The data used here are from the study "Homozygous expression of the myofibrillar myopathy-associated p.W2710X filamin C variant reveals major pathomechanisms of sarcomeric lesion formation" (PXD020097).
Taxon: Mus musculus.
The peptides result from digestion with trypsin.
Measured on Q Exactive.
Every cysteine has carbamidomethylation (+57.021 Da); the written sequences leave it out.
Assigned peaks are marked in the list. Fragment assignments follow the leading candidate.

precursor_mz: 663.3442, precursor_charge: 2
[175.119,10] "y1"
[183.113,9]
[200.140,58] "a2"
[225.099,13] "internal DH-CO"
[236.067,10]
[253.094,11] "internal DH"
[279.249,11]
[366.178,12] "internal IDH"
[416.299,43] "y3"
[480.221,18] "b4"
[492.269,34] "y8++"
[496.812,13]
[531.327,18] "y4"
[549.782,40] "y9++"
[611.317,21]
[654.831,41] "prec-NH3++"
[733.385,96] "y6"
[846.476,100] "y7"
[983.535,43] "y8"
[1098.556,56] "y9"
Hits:
* NIDHLSDDKLR - confident
Calculated monoisotopic mass: 1324.6735 Da | Share of listed intensity explained: 90% | Bonds covered: 7 of 10 | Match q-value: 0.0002 | From protein: Troponin T, fast skeletal muscle (Tnnt3, Q9QZ47) | Location: 201-211 | Observed mass: 1324.674 Da